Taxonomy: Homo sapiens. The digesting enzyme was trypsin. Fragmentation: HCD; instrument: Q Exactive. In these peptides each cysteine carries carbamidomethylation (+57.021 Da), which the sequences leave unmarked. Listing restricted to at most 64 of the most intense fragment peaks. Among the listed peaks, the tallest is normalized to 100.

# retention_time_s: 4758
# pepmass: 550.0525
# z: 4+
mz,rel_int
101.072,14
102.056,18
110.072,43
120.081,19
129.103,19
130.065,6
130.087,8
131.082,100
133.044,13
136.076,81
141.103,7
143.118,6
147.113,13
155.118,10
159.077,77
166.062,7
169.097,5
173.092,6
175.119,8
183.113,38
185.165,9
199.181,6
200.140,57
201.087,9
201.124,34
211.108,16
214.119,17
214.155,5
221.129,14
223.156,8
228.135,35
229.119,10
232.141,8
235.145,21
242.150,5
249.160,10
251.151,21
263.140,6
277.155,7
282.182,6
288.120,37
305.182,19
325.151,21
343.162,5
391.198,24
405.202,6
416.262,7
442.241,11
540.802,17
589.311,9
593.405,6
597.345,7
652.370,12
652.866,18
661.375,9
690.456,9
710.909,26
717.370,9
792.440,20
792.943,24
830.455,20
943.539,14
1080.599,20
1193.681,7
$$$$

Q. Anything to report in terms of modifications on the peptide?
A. None.

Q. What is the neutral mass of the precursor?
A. Subtract 1.00728 from the m/z and multiply the result by 4: 2196.181 Da.

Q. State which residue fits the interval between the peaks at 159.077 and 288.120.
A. Measured gap 129.043 versus residue mass 129.043: a match to glutamate (E).

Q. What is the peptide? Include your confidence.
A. {"SAEVNLYVQIHLLQFHGTK": "99%"}

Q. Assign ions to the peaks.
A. 131.08 a2, 136.08 imm. Y, 159.08 b2, 200.14 int(NL-28), 110.07 imm. H, 288.12 b3, 228.14 int(NL), 201.12 int(EV-28), 710.91 y12^2, 792.94 y13^2 13C, 391.20 int(NLY), 325.15 int(EVN-18), 235.15 int(YV-28), 251.15 int(IH), 792.44 y13^2, 1080.60 y9, 830.46 y7, 129.10 y1-18, 120.08 imm. F, 305.18 y3, 102.06 imm. E, 652.87 y11-17^2, 540.80 y9^2, 214.12 int(VN), 211.11 int(EV-18), 943.54 y8, 101.07 imm. Q, 147.11 y1, 652.37 y11-18^2, 442.24 y4, 229.12 int(EV), 249.16 int(LY-28), 589.31 y5, 717.37 y6, 661.38 y11^2, 201.09 int(AE), 130.09 y1-17, 223.16 int(IH-28), 277.16 int(LY), 597.35 y10^2, 1193.68 y10, 263.14 int(YV), 173.09 int(AE-28), 214.16 int(QI-28), 343.16 int(EVN), 242.15 int(QI)

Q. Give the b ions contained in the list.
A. b2 and b3.

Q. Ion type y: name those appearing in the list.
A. y1, y3, y4, y5, y6, y7, y8, y9, y10, y11, y12 and y13.

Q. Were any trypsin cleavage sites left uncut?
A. Zero missed sites.

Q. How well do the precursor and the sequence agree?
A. m/z (calc) = 550.0496; error = +5.3 ppm.